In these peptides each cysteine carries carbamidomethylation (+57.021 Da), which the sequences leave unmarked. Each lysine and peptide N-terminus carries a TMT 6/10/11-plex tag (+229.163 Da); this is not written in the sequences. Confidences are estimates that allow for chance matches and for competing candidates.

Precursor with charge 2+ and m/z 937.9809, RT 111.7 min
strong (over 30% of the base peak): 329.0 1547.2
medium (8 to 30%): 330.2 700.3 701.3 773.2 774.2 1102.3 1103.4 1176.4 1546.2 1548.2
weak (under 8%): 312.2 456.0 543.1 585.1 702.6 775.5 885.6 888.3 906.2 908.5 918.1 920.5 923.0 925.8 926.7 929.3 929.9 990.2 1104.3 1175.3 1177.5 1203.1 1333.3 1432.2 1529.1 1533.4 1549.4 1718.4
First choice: LLEDSSLDTEVDPGR 99%
Error: +0.0 ppm
Explained intensity: 28%
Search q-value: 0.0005
Observed mass: 1873.947 Da
Assignments:
y3	329.0
b2	456.0
y5	543.1
b3	585.1
b4	700.3
y13-H2O 2+	701.3
y7	773.2
y8	888.3
b8	1102.3
y11	1175.3

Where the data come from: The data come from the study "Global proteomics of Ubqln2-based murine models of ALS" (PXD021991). Species listed for the study: Homo sapiens and Mus musculus. Conditions of this sample: material: hippocampus; tmt channels: Ubqln2 knockout and wild type littermates mixed; method: TMT10-plex SPS-MS3, Orbitrap Fusion; fraction: 7. Protease for the digest: trypsin. Acquired with CID fragmentation. Fragment m/z values are accurate only to about 0.5.